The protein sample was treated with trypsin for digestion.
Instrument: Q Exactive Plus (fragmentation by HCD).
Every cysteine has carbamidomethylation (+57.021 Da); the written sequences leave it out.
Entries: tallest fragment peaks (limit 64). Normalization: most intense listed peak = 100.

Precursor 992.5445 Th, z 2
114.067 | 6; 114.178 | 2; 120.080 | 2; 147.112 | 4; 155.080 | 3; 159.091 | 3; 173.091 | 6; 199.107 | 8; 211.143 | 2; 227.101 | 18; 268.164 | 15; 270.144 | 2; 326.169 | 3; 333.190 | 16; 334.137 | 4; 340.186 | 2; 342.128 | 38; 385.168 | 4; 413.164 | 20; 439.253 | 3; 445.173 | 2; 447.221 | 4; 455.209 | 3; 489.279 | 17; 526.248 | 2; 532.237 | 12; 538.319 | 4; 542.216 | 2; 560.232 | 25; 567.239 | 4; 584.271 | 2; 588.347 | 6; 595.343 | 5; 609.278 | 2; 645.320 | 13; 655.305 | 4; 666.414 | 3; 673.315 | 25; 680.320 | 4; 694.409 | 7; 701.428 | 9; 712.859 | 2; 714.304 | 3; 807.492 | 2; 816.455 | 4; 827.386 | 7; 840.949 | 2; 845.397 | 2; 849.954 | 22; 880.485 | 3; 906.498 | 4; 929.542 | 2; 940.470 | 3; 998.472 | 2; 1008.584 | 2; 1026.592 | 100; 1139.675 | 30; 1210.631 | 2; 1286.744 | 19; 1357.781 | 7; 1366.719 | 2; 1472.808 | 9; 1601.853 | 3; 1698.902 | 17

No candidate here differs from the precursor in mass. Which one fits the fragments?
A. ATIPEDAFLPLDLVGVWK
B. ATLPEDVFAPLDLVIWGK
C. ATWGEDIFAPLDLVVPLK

A, sequence ATIPEDAFLPLDLVGVWK.

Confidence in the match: high, 99%
Labelled peaks: 147.11 is y1, 333.19 is y2, 489.28 is y4, 588.35 is y5, 701.43 is y6, 816.46 is y7, 929.54 is y8, 1026.59 is y9, 1139.68 is y10, 1286.74 is y11, 1357.78 is y12, 1472.81 is y13, 1601.85 is y14, 1698.90 is y15, 849.95 is y15++, 906.50 is y16++, 173.09 is b2, 845.40 is b8, 1008.58 is y9-H2O, 840.95 is y15-H2O++, 155.08 is b2-H2O, 268.16 is b3-H2O, 609.28 is b6-H2O, 680.32 is b7-H2O, 827.39 is b8-H2O, 940.47 is b9-H2O, 199.11 is internal PE-CO, 211.14 is internal IP, 227.10 is internal PE, 326.17 is internal PLD, 334.14 is internal DAF, 340.19 is internal IPE, 342.13 is internal PED, 413.16 is internal PEDA, 439.25 is internal LPLD, 447.22 is internal DAFL, 455.21 is internal IPED, 538.32 is internal PLDLV, 560.23 is internal PEDAF, 595.34 is internal PLDLVG, 673.32 is internal PEDAFL, 120.08 is F immonium, 159.09 is W immonium